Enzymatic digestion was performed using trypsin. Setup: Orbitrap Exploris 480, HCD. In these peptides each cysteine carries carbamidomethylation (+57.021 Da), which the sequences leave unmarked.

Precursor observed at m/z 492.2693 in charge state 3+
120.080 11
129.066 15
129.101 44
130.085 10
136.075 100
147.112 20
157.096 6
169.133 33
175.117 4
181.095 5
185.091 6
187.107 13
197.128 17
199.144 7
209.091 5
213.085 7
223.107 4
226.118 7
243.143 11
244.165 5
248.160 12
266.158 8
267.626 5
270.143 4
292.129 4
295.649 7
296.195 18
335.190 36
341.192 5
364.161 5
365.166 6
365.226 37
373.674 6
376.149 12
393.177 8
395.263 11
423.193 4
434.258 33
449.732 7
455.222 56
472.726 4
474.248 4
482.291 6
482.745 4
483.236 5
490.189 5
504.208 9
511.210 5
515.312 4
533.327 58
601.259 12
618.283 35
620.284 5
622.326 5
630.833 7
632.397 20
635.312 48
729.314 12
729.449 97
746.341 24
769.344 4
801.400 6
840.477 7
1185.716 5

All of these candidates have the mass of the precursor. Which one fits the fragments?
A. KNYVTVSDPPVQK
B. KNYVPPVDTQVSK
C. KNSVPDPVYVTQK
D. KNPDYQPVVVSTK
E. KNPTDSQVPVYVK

D, namely KNPDYQPVVVSTK. Ion types: b and y; matched: 2 for A, 2 for B, 2 for C, 13 for D and 2 for E.

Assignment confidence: very strong
Peak labels:
129.10: y1-H2O+
130.09: y1-NH3+
136.08: imm. Y
147.11: y1+
169.13: int. PV-CO
185.09: int. PD-CO
187.11: int. VS
197.13: int. PV
199.14: int. VV
213.09: int. PD
226.12: b2-NH3+
243.14: b2+
248.16: y2+
292.13: int. YQ
296.20: int. PVV
335.19: y3+
365.23: y7++
373.67: b6++
376.15: int. PDY
395.26: int. PVVV
434.26: y4+
455.22: b4+
482.29: int. PVVVS
490.19: int. NPDY
504.21: int. PDYQ
515.31: y5-H2O+
533.33: y5+
601.26: b5-NH3+
618.28: b5+
632.40: y6+
729.31: b6-NH3+
729.45: y7+
746.34: b6+
840.48: y8-NH3+